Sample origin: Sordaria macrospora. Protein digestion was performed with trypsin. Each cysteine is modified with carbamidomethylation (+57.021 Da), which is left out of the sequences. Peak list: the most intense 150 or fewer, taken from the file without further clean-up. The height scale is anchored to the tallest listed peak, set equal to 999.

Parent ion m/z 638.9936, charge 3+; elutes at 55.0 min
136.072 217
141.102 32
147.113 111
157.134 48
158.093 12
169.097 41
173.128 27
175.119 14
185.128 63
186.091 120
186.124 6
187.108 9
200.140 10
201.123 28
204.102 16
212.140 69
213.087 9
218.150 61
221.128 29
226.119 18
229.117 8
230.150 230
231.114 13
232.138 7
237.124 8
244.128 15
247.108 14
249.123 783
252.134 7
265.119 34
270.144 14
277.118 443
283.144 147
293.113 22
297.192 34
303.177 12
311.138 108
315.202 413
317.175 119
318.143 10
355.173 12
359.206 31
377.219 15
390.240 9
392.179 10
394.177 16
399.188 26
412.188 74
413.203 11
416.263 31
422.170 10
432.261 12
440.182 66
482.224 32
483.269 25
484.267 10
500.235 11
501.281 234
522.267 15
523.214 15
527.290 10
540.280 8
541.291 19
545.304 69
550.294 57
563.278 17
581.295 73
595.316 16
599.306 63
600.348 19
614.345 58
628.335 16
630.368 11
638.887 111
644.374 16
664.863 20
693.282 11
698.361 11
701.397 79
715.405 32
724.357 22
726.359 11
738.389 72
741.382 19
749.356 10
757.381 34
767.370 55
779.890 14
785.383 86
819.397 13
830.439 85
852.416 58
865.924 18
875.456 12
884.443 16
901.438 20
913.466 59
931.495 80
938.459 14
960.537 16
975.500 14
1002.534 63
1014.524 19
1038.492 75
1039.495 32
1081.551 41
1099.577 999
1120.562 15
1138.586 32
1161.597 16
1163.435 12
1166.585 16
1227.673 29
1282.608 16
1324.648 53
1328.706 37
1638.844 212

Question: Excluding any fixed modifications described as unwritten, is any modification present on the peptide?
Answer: The answer is no.

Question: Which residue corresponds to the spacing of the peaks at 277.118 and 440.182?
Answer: The match is tyrosine (Y): gap 163.064, residue mass 163.063.

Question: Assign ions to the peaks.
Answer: 141.102 = int. PA-28 | 147.113 = y1 | 169.097 = int. PA | 200.140 = y2-18 | 201.123 = y2-17 | 212.140 = int. TK-18 | 218.150 = y2 | 230.150 = int. TK | 249.123 = a2 | 252.134 = int. PAT-18 | 265.119 = int. EY-28 | 270.144 = int. PAT | 277.118 = b2 | 283.144 = int. YF-28 | 293.113 = int. EY | 297.192 = y3-18 | 311.138 = int. YF | 315.202 = y3 | 355.173 = int. WPA | 359.206 = int. FTK-18 | 377.219 = int. FTK | 399.188 = int. PATE | 412.188 = a3 | 422.170 = b3-18 | 440.182 = b3 | 483.269 = y4-18 | 500.235 = int. PATET | 501.281 = y4 | 540.280 = int. YFTK | 541.291 = y10-18^2 | 550.294 = y10^2 | 599.306 = int. PATETV | 600.348 = y5 | 614.345 = y11^2 | 664.863 = y12^2 | 701.397 = y6 | 738.389 = y13^2 | 830.439 = y7 | 875.456 = y15-18^2 | 884.443 = y15^2 | 913.466 = y8-18 | 931.495 = y8 | 1002.534 = y9 | 1099.577 = y10 | 1227.673 = y11 | 1328.706 = y12 | 1638.844 = y14

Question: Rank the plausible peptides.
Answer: FEYFTKPATETVWPAK (0.99)
Probable second peptide in the scan: IAATYIDKWQEYGISR, charge 3, m/z 638.66; its peaks: 175.119 = y1 | 185.128 = b2 | 595.316 = y5 | 724.357 = y6 | 852.416 = y7 | 1038.492 = y8